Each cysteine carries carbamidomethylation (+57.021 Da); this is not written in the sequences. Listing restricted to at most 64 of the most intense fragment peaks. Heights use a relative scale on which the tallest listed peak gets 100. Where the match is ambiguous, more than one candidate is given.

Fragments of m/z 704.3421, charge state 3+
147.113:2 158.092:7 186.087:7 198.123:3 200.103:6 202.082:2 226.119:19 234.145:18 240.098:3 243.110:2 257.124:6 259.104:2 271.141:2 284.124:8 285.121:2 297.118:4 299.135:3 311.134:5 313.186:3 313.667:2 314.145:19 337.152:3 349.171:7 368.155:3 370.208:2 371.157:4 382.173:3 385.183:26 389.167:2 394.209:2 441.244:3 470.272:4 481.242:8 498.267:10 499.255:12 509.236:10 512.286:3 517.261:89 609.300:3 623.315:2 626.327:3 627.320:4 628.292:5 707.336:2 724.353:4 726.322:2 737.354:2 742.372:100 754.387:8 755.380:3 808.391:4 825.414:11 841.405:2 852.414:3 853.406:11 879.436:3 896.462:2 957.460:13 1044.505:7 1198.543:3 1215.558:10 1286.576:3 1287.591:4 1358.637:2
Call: NAQAIQQAAGNSSQPQPADSK
Confidence: almost certain, 99%
Elemental formula: C85H139N29O34; Monoisotopic mass: 2110.0039 Da; Cleavages seen: 15 of 20; Source protein: non-specific serine/threonine protein kinase (SMACR_01363, A0A8S8ZYD9); Protein's organism: Sordaria macrospora; Observed mass: 2110.004 Da
Peaks accounted for:
- 742.372: y(7)
- 517.261: y(5)
- 385.183: b(4)
- 314.145: b(3)
- 226.119: int(QP)
- 234.145: y(2)
- 957.460: y(9)
- 499.255: y(5)-H2O
- 825.414: b(8)
- 853.406: y(8)-NH3
- 498.267: b(5)
- 1215.558: y(12)
- 509.236: int(PQPAD)
- 754.387: b(7)
- 481.242: b(5)-NH3
- 284.124: int(PAD)
- 158.092: a(2)
- 1044.505: y(10)
- 349.171: y(3)
- 186.087: b(2)
- 200.103: int(AQ)
- 257.124: int(QQ)
- 628.292: y(6)-NH3
- 371.157: int(PADS)
- 808.391: b(8)-NH3
- 297.118: b(3)-NH3
- 627.320: y(6)-H2O
- 470.272: a(5)
- 724.353: y(7)-H2O
- 626.327: b(6)
- 313.186: int(QAI)
- 368.155: b(4)-NH3
- 1286.576: y(13)
- 198.123: int(QP-CO)
- 609.300: b(6)-NH3
- 852.414: y(8)-H2O
- 879.436: b(9)-NH3
- 441.244: int(QAIQ)
- 1198.543: y(12)-NH3
- 394.209: int(PQPA)
- 271.141: int(AQA)
- 243.110: int(AGN)
- 370.208: int(IQQ)
- 896.462: b(9)
- 737.354: b(7)-NH3
- 147.113: y(1)
- 202.082: int(NS)
- 259.104: int(GNS)

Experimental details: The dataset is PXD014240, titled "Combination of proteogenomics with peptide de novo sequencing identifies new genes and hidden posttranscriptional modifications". The origin of the sample is Sordaria macrospora. Sample details: strain: R19027 (wild type); genotype: wild type; genome: PRJNA391581; material: mycelium; time: 7 days; medium: BMM liquid medium; method: trypsin digestion, pH 8. Cleavage enzyme: trypsin.